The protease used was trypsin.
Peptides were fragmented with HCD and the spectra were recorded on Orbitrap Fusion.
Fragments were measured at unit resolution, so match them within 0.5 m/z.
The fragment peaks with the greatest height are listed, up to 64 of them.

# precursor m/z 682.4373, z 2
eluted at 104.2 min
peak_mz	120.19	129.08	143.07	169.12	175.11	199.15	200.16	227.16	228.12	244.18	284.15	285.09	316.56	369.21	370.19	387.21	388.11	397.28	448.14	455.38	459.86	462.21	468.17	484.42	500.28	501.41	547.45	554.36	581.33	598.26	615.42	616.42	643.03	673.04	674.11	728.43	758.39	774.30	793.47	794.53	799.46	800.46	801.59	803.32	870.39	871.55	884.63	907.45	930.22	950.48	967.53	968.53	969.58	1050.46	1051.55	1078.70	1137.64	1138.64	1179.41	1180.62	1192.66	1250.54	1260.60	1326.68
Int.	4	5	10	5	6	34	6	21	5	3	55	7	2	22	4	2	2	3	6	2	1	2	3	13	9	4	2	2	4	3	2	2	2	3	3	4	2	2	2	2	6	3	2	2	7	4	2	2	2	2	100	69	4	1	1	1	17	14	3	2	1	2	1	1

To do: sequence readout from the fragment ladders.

The 2+ precursor ion, m/z 682.4373, has neutral mass 1362.860 Da.

The y series goes from the C-terminus, and its starting value is water plus a proton (19.018):
y1 175.11: +156.09 = R
y3 387.21: +212.10 = a gap consistent with D + P, or L/I + V
y4 500.28: +113.07 = L/I
y5 615.42: +115.14 = D
y6 728.43: +113.01 = L/I
y7 799.46: +71.03 = A
y8 870.39: +70.93 = A
y9 967.53: +97.14 = P
y11 1137.64: +170.11 = a gap consistent with A + V, or G + L/I
Whole peptide (MH+) minus the last y ion: 226.23 = a gap consistent with E + P, or L/I + L/I

We read the b series from the N-terminus, starting from a proton (1.007):
b2 227.16: +226.15 = a gap consistent with E + P, or L/I + L/I
b3 284.15: +56.99 = G
b4 397.28: +113.13 = L/I

Combined: <gap 226.15>GLPAALDL<gap 212.10>R. These steps give only the mass of each gap. L stands for leucine or isoleucine, which have the same mass.

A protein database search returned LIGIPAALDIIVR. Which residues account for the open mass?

- LI: calculated 226.168, observed 226.15
- IV: calculated 212.152, observed 212.10
Calculated mass 1362.860 Da; observed 1362.860 Da.

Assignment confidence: 0.99
Ions assigned: 175.11: y1; 199.15: a2; 227.16: b2; 284.15: b3; 369.21: a4 or y3-H2O; 387.21: y3; 397.28: b4; 484.42: y9^2; 500.28: y4; 501.41: y4 isotope; 547.45: b6-H2O; 598.26: y5-NH3; 615.42: y5; 728.43: y6; 799.46: y7; 800.46: y7 isotope; 870.39: y8; 871.55: y8 isotope; 950.48: y9-NH3; 967.53: y9; 968.53: y9 isotope; 1137.64: y11; 1138.64: y11 isotope